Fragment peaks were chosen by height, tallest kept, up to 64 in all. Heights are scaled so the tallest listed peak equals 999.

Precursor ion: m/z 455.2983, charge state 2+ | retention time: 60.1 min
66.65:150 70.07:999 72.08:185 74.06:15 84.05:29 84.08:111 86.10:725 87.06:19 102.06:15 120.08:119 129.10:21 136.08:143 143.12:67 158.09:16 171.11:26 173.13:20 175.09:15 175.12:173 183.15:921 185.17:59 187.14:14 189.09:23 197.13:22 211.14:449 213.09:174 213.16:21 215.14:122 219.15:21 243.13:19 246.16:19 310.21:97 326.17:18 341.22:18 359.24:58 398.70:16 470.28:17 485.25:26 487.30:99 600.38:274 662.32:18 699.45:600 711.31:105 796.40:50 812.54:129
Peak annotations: 175.12 y1 +R, 246.16 y2 +A, 359.24 y3 +I, 487.30 y4 +Q, 600.38 y5 +L, 699.45 y6 +V, 812.54 y7 +I, 211.14 b2 +PI, 310.21 b3 +V, 158.09 y1-17, 470.28 y4-17, 183.15 a2, 185.17 IV-28 internal, 213.16 IV internal, 341.22 VLQ internal, 70.07 immonium P, 72.08 immonium V, 84.05 immonium Q-17, 86.10 immonium L/I
Sequence: PIVLQIAR
Chance of being right: 99%
Chemical formula: C42H76N12O10
Calculated mass: 908.5807 Da
Intensity explained: 78%
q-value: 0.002
Protein: DUF2927 domain-containing protein (Pden_2950, A1B690)
Residues: 329-336
Neutral mass: 908.582 Da
Order not fixed by the main ion series: none

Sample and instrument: The analysed material came from Paracoccus denitrificans PD1222. Experimental condition: strain: PD1222; material: cells; time: mid-exponential phase; extract: SDS lysate, tryptic peptides (SP3). The proteins had been digested by trypsin. For these measurements the instrument was Q Exactive.